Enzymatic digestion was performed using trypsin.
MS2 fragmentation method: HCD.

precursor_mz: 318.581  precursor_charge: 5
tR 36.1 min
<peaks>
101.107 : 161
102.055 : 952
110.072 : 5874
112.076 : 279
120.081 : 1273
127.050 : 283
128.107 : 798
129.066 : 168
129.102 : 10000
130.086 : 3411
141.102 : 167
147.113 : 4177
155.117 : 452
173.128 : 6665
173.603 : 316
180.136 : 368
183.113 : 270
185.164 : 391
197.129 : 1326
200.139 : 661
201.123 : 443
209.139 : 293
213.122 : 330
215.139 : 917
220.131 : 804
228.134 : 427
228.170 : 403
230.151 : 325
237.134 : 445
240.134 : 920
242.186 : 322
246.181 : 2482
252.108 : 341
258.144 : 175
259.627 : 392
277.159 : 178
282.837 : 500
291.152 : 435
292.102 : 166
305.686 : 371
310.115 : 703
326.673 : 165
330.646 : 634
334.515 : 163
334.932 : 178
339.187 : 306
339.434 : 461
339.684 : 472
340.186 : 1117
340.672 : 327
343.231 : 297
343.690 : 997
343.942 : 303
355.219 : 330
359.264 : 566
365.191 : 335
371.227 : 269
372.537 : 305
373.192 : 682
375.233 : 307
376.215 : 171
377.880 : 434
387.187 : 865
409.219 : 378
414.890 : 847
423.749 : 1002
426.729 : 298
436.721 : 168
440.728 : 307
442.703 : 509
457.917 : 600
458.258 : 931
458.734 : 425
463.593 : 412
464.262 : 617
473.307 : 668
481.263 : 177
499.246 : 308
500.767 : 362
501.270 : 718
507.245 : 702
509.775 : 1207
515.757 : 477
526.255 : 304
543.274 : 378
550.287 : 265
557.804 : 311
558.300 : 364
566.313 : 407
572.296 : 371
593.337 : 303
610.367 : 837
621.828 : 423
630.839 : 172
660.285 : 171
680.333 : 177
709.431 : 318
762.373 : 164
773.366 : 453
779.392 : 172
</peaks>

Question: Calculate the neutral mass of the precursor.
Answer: 1587.869 Da = 5 × (m/z − 1.00728).

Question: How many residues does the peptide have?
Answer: 14 residues long.

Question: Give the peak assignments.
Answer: 129.102 -> y1-H2O | 173.128 -> a2 | 110.072 -> immonium H | 147.113 -> y1 | 130.086 -> y1-NH3 | 246.181 -> y2 | 509.775 -> y9++ | 340.186 -> y9+++ | 423.749 -> y7++ | 102.055 -> immonium E | 458.258 -> b4 | 240.134 -> internal KE-H2O | 610.367 -> y5 | 310.115 -> internal GDH | 473.307 -> y4 | 200.139 -> internal NL-CO | 464.262 -> internal VHNL | 359.264 -> y3 | 282.837 -> y7+++ | 237.134 -> internal HV | 201.123 -> b2 | 377.880 -> y10+++ | 228.134 -> internal NL | 621.828 -> y11-H2O++ | 463.593 -> y12+++ | 566.313 -> y10++ | 228.170 -> y2-H2O | 305.686 -> y5++ | 180.136 -> y3++ | 500.767 -> y9-H2O++ | 252.108 -> internal HN | 365.191 -> internal HNL | 355.219 -> y6++ | 230.151 -> internal KE-CO | 242.186 -> internal IK | 709.431 -> y6 | 557.804 -> y10-NH3++ | 440.728 -> b8++ | 593.337 -> y5-NH3 | 209.139 -> internal HV-CO | 183.113 -> b2-H2O | 371.227 -> internal IKE | 550.287 -> b10-NH3++ | 481.263 -> y8++ | 258.144 -> internal KE | 630.839 -> y11++ | 101.107 -> immonium K

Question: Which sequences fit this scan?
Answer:
1. SIKELGDHVHNLVK (0.99)

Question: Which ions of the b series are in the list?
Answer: b2, b4 and b8.

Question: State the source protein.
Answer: Ferritin, mitochondrial (FTMT, Q8N4E7), residues 204 to 217.

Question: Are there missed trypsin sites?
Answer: 1: after K3.

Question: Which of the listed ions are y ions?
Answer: y1, y2, y3, y4, y5, y6, y7, y8, y9, y10, y11 and y12.